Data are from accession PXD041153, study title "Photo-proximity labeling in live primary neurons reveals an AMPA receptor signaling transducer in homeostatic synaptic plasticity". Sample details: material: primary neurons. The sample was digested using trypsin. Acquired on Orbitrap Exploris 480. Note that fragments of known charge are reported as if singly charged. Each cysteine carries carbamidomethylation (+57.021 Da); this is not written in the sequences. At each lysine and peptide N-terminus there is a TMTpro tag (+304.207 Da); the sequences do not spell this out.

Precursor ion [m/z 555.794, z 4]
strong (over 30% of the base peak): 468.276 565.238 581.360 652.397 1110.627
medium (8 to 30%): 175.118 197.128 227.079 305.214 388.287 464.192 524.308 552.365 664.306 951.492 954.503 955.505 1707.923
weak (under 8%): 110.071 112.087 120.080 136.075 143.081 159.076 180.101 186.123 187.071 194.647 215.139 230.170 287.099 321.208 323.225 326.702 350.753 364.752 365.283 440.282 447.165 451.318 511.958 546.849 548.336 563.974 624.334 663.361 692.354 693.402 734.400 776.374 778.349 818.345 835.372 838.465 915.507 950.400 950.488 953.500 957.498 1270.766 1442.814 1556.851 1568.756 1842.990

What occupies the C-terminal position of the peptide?
Arginine, i.e. R.

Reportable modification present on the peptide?
No reportable modification.

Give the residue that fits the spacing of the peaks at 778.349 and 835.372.
The peaks are 57.023 apart, matching glycine (G) with residue mass 57.021.

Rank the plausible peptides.
YLAADKDGNVTCER
Match confidence: 0.99

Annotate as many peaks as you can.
[(175.118, "y1"), (464.192, "y3"), (565.238, "y4"), (664.306, "y5"), (778.349, "y6"), (835.372, "y7"), (950.400, "y8"), (1568.756, "y11"), (468.276, "b1"), (581.360, "b2"), (652.397, "b3"), (838.465, "b5"), (1270.766, "b6"), (693.402, "b7 2+"), (1442.814, "b8"), (1556.851, "b9"), (447.165, "y3-NH3"), (818.345, "y7-NH3"), (776.374, "y11-NH3 2+"), (950.488, "b12-NH3 2+"), (440.282, "a1"), (143.081, "internal-AA"), (159.076, "internal-AD-CO"), (187.071, "internal-AD"), (287.099, "internal-DGN"), (548.336, "internal-DK"), (663.361, "internal-DKD"), (734.400, "internal-ADKD"), (112.087, "imm R-NH3"), (136.075, "imm Y"), (305.214, "whole tag")]

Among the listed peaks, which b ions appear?
b1, b2, b3, b5, b6, b7, b8 and b9.

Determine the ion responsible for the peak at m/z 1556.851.
Assignment for m/z 1556.851: b9, i.e. the first 9 residues (YLAADKDGN), charge 1+.

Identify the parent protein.
Fascin (Fscn1, P85845), residues 69 to 82.

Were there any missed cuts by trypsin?
Missed after K6; count 1.